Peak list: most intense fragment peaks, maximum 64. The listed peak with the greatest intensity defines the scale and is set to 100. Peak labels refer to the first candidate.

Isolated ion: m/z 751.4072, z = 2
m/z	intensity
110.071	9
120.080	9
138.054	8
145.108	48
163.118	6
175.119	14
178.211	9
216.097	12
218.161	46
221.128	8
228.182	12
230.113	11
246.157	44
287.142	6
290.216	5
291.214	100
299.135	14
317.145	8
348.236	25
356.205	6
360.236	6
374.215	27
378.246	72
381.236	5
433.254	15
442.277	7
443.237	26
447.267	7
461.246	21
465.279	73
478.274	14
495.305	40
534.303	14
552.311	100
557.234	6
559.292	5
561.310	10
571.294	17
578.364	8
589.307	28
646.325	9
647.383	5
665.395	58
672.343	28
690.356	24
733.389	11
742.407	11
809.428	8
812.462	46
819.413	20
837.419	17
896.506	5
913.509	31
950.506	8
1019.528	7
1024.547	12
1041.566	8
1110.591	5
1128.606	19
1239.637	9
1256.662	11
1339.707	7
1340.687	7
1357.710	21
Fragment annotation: 291.214 = y1, 378.246 = y2, 465.279 = y3, 552.311 = y4, 665.395 = y5, 812.462 = y6, 913.509 = y7, 1041.566 = y8, 1128.606 = y9, 1256.662 = y10, 246.157 = b1, 374.215 = b2, 461.246 = b3, 589.307 = b4, 690.356 = b5, 837.419 = b6, 950.506 = b7, 360.236 = y2-H2O, 447.267 = y3-H2O, 534.303 = y4-H2O, 647.383 = y5-H2O, 1024.547 = y8-NH3, 1110.591 = y9-H2O, 1239.637 = y10-NH3, 356.205 = b2-H2O, 443.237 = b3-H2O, 571.294 = b4-H2O, 672.343 = b5-H2O, 819.413 = b6-H2O, 1019.528 = b8-H2O, 218.161 = a1, 433.254 = a3, 561.310 = a4, 809.428 = a6, 742.407 = precursor-H2O^2+, 216.097 = internal QS, 230.113 = internal QT, 299.135 = internal SQT-H2O, 317.145 = internal SQT, 120.080 = imm F, 145.108 = whole tag
Possible identities:
* [iTRAQ4plex]-TQSQTFLSSSK[iTRAQ4plex] 0.99
Modified residues: an iTRAQ 4-plex tag on the N-terminus and an iTRAQ 4-plex tag on K11; Calculated mass: 1500.8028 Da; Matched intensity: 81%; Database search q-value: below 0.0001; Protein match: IQ domain-containing protein N (Iqcn, A0A1D5RMD1); Location: 825-835; Precursor neutral mass: 1500.800 Da; Order not shown by the fragments: none

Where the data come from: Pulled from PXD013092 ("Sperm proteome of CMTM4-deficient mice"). This one is from Mus musculus. Conditions of this sample: material: sperm; itraq mix: Cmtm4 knockout and wild type. Digestion protease: trypsin. Source instrument: Q Exactive.